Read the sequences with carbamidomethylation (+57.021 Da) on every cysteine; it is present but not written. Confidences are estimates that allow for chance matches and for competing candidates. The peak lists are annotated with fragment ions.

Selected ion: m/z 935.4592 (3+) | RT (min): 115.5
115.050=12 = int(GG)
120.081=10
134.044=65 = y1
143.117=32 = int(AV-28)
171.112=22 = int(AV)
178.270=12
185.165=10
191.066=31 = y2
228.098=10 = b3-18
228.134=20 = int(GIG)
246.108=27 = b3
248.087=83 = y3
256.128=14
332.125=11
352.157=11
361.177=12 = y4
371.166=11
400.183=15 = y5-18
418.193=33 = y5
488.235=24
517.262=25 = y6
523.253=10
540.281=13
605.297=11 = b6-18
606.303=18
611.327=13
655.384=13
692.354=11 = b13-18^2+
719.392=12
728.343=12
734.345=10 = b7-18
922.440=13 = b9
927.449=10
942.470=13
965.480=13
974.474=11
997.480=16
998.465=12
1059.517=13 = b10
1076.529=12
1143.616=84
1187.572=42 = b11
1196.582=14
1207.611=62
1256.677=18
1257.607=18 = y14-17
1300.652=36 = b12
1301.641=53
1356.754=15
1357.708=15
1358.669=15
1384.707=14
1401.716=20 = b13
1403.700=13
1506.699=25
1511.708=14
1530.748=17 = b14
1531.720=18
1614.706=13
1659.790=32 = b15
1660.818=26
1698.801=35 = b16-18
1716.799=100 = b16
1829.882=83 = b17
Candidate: SGTLTYEAVHQLTEEGIGQTTAVGIGGD
Chance of being right: 0.99
Lower-ranked matches: n/a
Modified residues: none | Chemical formula: C119H190N32O46 | Mass error: +1.6 ppm | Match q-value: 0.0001 | Source protein: Succinate--CoA ligase [ADP-forming] subunit alpha (sucD, P66866) | Location: 154-181 | Organism: Staphylococcus aureus | Order not shown by the fragments: S1-T3, L4-V9, G18-A22

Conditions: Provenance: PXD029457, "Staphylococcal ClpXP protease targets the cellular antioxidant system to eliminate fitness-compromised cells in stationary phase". Sample organism: Staphylococcus aureus. The sample was digested using trypsin. These spectra were measured on Orbitrap Fusion Lumos.